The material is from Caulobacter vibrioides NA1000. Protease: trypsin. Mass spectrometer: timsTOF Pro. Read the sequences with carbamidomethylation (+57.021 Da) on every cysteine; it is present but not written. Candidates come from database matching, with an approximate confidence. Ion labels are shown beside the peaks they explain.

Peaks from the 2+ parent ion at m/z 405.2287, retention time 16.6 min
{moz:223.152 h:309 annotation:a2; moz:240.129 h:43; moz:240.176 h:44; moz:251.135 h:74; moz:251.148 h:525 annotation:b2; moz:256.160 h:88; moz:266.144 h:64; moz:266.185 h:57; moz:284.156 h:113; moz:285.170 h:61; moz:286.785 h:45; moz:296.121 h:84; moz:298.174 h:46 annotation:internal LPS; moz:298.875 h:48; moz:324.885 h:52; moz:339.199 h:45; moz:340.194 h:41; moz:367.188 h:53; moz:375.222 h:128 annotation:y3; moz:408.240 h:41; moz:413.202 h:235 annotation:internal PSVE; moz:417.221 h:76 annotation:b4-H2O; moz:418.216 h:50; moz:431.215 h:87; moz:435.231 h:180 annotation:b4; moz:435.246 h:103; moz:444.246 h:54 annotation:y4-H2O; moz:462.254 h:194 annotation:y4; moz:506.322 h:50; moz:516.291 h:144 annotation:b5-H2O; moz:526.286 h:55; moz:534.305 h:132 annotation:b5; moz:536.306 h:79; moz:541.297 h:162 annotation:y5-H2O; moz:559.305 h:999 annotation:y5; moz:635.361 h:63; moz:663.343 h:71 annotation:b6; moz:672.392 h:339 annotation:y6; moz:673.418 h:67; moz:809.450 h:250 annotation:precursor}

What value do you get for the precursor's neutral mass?
The expression (m/z − 1.00728) × 2 evaluates to 808.443 Da.

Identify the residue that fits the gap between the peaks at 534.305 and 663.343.
They sit 129.038 apart, and that matches glutamate (E) (residue mass 129.043).

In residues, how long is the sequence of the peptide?
Peptide length = 7 residues.

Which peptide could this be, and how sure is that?
HLPSVEK - almost certain